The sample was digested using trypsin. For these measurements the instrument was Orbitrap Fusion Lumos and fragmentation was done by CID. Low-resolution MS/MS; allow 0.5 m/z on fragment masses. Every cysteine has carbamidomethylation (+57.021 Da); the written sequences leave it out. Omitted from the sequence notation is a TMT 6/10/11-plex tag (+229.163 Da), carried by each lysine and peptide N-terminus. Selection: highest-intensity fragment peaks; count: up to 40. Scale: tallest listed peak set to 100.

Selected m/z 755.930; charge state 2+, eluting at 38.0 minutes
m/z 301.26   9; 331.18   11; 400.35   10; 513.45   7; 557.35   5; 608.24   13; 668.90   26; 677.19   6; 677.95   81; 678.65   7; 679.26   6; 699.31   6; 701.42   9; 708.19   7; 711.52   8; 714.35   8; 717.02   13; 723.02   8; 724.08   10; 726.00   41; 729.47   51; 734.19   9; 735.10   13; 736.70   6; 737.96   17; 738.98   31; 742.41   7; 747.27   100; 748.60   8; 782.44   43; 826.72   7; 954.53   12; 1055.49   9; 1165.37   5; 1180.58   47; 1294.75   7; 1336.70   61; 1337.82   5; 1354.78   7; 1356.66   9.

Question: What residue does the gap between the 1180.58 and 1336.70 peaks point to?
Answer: Gap: 156.12 | Match: arginine (R) | Residue mass: 156.10

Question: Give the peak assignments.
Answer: 331.18 [y2] | 557.35 [y4] | 782.44 [y6] | 400.35 [b2] | 513.45 [b3] | 729.47 [b5] | 954.53 [b7] | 1180.58 [b9] | 1336.70 [b10] | 668.90 [b10^2+] | 711.52 [b5-18] | 301.26 [a1] | 701.42 [a5] | 747.27 [parent-18^2+] | 1337.82 [b10 isotope]

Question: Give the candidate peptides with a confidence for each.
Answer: {"VALSEPQPERR": "99%"}

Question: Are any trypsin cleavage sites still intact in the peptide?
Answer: Missed sites: 1, after R10.

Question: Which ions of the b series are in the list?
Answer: b2, b3, b5, b7, b9 and b10.